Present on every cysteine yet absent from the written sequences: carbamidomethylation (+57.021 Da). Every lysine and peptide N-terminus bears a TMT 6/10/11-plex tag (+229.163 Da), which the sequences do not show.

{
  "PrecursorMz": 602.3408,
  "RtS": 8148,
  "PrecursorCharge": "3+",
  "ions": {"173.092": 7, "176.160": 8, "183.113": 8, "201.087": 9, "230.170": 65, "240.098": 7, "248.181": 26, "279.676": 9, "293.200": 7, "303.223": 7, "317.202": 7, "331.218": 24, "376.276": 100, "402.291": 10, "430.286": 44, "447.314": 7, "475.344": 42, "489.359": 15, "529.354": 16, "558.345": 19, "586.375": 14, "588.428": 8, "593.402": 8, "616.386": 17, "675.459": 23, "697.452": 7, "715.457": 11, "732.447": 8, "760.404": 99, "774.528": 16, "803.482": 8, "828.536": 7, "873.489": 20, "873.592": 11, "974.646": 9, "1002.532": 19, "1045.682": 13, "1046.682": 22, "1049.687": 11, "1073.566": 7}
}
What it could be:
  SLQSDLEAEQVK - confident, 99%
Modifications: only the fixed ones
Theoretical neutral mass: 1803.9984 Da
Error: +1.2 ppm
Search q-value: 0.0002
Organism: Homo sapiens
Residues whose order the peaks leave open: S4-D5, E9-Q10
Matched peaks: {"376.28": "y1 +K", "475.34": "y2 +V", "732.45": "y4 +EQ", "803.48": "y5 +A", "317.20": "b1 +S", "430.29": "b2 +L", "558.35": "b3 +Q", "760.40": "b5 +SD", "873.49": "b6 +L", "1002.53": "b7 +E", "1073.57": "b8 +A", "586.38": "y3-NH3", "402.29": "a2", "173.09": "int. EA-CO", "201.09": "int. EA", "230.17": "intact tag"}
Apparently also in the isolation window: TVVSVLK (2+), giving y2 489.36, b3 529.35, y3 588.43, b4 616.39, y4 675.46, b5 715.46, y5 774.53, b6 828.54, y6 873.59

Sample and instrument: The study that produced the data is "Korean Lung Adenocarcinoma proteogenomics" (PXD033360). The origin of the sample is Homo sapiens. Experimental condition: material: lung tissue; clinical group: never-smoker lung adenocarcinoma without EGFR or ALK alteration; extract: tryptic peptides, high-pH reversed-phase fraction, global proteome; fraction: 1. Cleaved with trypsin. The mass spectrometer used was Q Exactive, with HCD as the fragmentation method.